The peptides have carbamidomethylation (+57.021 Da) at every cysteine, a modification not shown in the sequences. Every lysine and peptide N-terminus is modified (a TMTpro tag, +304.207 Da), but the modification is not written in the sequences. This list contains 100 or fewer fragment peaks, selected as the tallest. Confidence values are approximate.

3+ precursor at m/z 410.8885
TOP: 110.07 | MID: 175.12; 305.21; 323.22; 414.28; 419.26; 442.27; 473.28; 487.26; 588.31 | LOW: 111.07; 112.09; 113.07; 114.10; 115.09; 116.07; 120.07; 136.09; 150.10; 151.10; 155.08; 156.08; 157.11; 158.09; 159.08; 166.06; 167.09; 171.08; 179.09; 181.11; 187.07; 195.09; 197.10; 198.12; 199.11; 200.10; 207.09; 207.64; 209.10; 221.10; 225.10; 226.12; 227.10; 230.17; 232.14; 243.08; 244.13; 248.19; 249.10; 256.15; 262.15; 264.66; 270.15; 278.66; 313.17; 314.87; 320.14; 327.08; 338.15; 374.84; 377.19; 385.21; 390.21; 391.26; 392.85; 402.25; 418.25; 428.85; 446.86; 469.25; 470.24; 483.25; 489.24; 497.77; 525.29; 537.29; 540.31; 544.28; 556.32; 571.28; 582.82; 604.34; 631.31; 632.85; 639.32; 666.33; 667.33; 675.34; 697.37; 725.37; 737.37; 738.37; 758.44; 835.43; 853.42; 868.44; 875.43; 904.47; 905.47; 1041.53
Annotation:
y1 +R: 175.12
y2 +S: 262.15
y3 +Q: 390.21
y4 +P: 487.26
y4 2+: 244.13
y5 +T: 588.31
y6 +S: 675.34
b1 +N: 419.26
b2 +H: 556.32
b2 2+: 278.66
y1-H2O: 157.11
y1-NH3: 158.09
y4-H2O: 469.25
y4-NH3: 470.24
y5-NH3: 571.28
b2-NH3 2+: 270.15
b3-H2O 2+: 313.17
a1: 391.26
HS-CO internal: 197.10
PQ-CO internal: 198.12
TP internal: 199.11
HS-H2O internal: 207.09
HS internal: 225.10
PQ internal: 226.12
H immonium: 110.07
R-NH3 immonium: 112.09
cleaved tag: 305.21
Best candidate: NHSTPQSR
Probability correct: 99%
Backbone bonds with an ion: 7 of 7
Protein: Polynucleotide 5'-hydroxyl-kinase NOL9 (Nol9, Q3TZX8)
Residues the ladder does not order: none

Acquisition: Sample from Mus musculus. Sample details: material: chondrocytes; extract: total protein (unenriched); fraction: 05. The enzyme used for digestion was trypsin. Acquisition instrument: Orbitrap Fusion Lumos.